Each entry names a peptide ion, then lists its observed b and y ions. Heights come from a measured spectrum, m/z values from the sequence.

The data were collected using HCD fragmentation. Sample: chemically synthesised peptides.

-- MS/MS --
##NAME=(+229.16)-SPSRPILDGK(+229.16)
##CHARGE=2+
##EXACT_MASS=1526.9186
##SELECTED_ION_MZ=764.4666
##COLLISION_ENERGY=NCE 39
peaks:
317.2022=26 [b1]  376.2757=8 [y1]  433.2972=100 [y2]  501.2870=5 [b3]  548.3242=37 [y3]  606.3691=10 [y9++]
657.3881=17 [b4]  661.4082=10 [y4]  871.5450=34 [y6]  980.6090=4 [b7]  1095.6360=72 [b8]  1211.7310=7 [y9]

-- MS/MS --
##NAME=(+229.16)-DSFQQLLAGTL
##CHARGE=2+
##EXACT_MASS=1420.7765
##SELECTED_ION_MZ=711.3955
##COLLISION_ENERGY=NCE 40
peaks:
132.1019=8 [y1]  233.1496=13 [y2]  345.1971=8 [b1]  432.2292=26 [b2]  579.2976=64 [b3]  707.3562=65 [b4]
835.4147=100 [b5]  948.4988=24 [b6]  1061.5829=5 [b7]  1132.6200=2 [b8]

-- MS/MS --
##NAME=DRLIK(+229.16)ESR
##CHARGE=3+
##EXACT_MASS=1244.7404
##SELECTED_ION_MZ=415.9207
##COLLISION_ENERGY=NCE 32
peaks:
175.1190=78 [y1]  262.1510=93 [y2]  272.1353=10 [b2]  374.7294=37 [y4++]  385.2194=15 [b3]  391.1936=8 [y3]
428.2843=20 [b5++]  431.2714=50 [y5++]  487.8134=88 [y6++]  492.8056=100 [b6++]  536.3217=32 [b7++]

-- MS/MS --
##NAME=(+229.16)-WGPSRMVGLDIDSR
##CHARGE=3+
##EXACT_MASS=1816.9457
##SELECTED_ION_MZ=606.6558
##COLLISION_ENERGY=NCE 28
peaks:
175.1190=3 [y1]  262.1510=100 [y2]  407.2321=5 [b5++]  416.2495=2 [b1]  473.2710=1 [b2]  490.2620=7 [y4]
522.2866=1 [b7++]  664.8528=20 [b10++]  701.8590=2 [y13++]  721.3948=1 [b11++]  775.3945=2 [y7]  778.9083=73 [b12++]
822.4243=1 [b13++]

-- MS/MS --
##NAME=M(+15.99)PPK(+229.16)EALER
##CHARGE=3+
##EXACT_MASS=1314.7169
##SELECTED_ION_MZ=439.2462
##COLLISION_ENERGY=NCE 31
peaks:
175.1190=15 [y1]  245.0954=2 [b2]  304.1616=2 [y2]  414.7280=1 [b5++]  417.2456=7 [y3]  487.7953=17 [y6++]
488.2827=18 [y4]  536.3217=100 [y7++]  584.8480=29 [y8++]  617.3253=16 [y5]

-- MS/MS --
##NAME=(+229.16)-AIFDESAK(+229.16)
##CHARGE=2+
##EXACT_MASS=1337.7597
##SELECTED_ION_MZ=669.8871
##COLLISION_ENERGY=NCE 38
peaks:
301.2073=100 [b1]  376.2757=45 [y1]  414.2914=52 [b2]  447.3128=16 [y2]  534.3448=28 [y3]  561.3598=13 [b3]
663.3875=39 [y4]  676.3867=41 [b4]  778.4144=19 [y5]  805.4293=11 [b5]  892.4614=5 [b6]  925.4828=18 [y6]
963.4985=2 [b7]  1038.5669=4 [y7]

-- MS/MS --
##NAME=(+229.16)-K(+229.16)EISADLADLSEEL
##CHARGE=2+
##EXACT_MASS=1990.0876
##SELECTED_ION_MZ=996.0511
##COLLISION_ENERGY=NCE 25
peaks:
132.1019=2 [y1]  261.1445=3 [y2]  390.1871=2 [y3]  477.2191=4 [y4]  587.4281=2 [b1]  590.3032=3 [y5]
608.3711=9 [b7++]  643.8896=18 [b8++]  701.4031=100 [b9++]  716.4707=4 [b2]  757.9451=50 [b10++]  801.4612=39 [b11++]
829.5547=3 [b3]  865.9825=49 [b12++]  889.4513=4 [y8]  930.5038=88 [b13++]  1102.6509=10 [b6]  1215.7349=5 [b7]
1286.7720=9 [b8]  1401.7990=8 [b9]  1514.8831=5 [b10]

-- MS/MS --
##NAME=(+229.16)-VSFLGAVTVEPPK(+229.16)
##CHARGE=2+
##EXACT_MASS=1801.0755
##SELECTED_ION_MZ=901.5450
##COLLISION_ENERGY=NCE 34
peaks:
329.2386=26 [b1]  376.2757=48 [y1]  416.2707=19 [b2]  473.3285=18 [y2]  563.3391=18 [b3]  570.3813=100 [y3]
676.4232=13 [b4]  699.4238=9 [y4]  733.4446=9 [b5]  798.4922=3 [y5]  804.4817=14 [b6]  899.5400=6 [y6]
903.5501=10 [b7]  998.6083=2 [y7]  1004.5978=6 [b8]  1103.6663=2 [b9]  1126.6670=3 [y9]  1232.7089=9 [b10]

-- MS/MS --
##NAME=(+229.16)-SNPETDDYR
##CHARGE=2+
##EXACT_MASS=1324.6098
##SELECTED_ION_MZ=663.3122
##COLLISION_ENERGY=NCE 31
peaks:
175.1190=5 [y1]  317.2022=5 [b1]  338.1823=100 [y2]  431.2452=11 [b2]  453.2092=12 [y3]  657.3405=8 [b4]
669.2839=5 [y5]  758.3882=2 [b5]  873.4152=15 [b6]  895.3792=7 [y7]  988.4421=80 [b7]  1009.4221=3 [y8]
1151.5054=4 [b8]

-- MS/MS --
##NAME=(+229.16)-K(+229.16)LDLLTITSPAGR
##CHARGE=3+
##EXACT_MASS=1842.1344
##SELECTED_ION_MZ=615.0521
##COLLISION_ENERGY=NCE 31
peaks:
175.1190=7 [y1]  294.2177=5 [b1++]  350.7597=6 [b2++]  400.2303=7 [y4]  408.2732=100 [b3++]  464.8152=24 [b4++]
487.2623=10 [y5]  521.3572=39 [b5++]  571.8811=34 [b6++]  587.4281=1 [b1]  588.3100=26 [y6]  628.4232=17 [b7++]
678.9470=12 [b8++]  701.3940=13 [y7]  722.4630=7 [b9++]  802.4418=30 [y8]  806.5079=4 [b11++]  815.5391=2 [b3]
835.0187=6 [b12++]  915.5258=11 [y9]  928.6232=2 [b4]  1028.6099=34 [y10]  1041.7073=3 [b5]  1142.7549=2 [b6]
1143.6368=5 [y11]  1256.7208=4 [y12]

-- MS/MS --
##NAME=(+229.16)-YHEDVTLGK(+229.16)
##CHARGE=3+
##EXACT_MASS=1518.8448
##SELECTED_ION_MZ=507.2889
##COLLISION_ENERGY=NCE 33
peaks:
265.6499=3 [b2++]  273.6943=2 [y3++]  330.1712=9 [b3++]  376.2757=7 [y1]  387.6846=100 [b4++]  393.2336=3 [b1]
433.2972=74 [y2]  437.2188=20 [b5++]  487.7427=12 [b6++]  530.2924=10 [b2]  546.3813=37 [y3]  647.4290=27 [y4]
659.3350=5 [b3]  746.4974=2 [y5]  774.3620=16 [b4]  873.4304=5 [b5]  974.4781=3 [b6]

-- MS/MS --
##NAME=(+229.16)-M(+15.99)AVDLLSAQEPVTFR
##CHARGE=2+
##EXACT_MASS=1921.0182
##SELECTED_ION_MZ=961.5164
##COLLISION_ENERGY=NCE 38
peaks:
175.1190=42 [y1]  322.1874=12 [y2]  423.2350=12 [y3]  448.2427=15 [b2]  522.3035=1 [y4]  547.3112=7 [b3]
619.3562=100 [y5]  662.3381=17 [b4]  748.3988=8 [y6]  775.4221=11 [b5]  876.4574=9 [y7]  888.5062=8 [b6]
947.4945=17 [y8]  1034.5265=29 [y9]  1046.5753=2 [b8]  1147.6106=19 [y10]  1174.6339=2 [b9]  1260.6947=41 [y11]
1303.6765=3 [b10]  1375.7216=21 [y12]  1474.7900=9 [y13]  1545.8271=15 [y14]

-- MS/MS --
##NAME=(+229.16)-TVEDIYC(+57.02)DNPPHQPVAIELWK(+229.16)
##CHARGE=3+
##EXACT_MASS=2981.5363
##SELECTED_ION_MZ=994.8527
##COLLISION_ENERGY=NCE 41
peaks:
331.2179=18 [b1]  376.2757=54 [y1]  430.2863=10 [b2]  559.3289=16 [b3]  562.3550=27 [y2]  674.3558=100 [b4]
675.4391=8 [y3]  787.4399=56 [b5]  804.4817=14 [y4]  835.8878=1 [b12++]  917.5658=8 [y5]  950.5032=27 [b6]
988.6029=8 [y6]  1087.6713=2 [y7]  1110.5339=4 [b7]  1184.7241=17 [y8]  1225.5608=18 [b8]  1339.6038=14 [b9]
1436.6565=4 [b10]

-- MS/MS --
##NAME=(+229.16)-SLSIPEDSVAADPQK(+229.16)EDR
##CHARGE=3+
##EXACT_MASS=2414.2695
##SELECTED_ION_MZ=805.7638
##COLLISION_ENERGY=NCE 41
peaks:
175.1190=34 [y1]  290.1459=14 [y2]  317.2022=23 [b1]  419.1885=3 [y3]  430.2863=22 [b2]  452.7561=2 [y5++]
501.2825=100 [y6++]  517.3184=82 [b3]  558.7960=1 [y7++]  629.8331=2 [y9++]  630.4024=55 [b4]  722.8833=3 [y11++]
776.4464=2 [y4]  856.4977=4 [b6]  893.4445=3 [y14++]  971.5247=7 [b7]  1001.5577=36 [y6]  1058.5568=4 [b8]
1116.5847=2 [y7]  1258.6589=3 [y9]  1414.7263=2 [b12]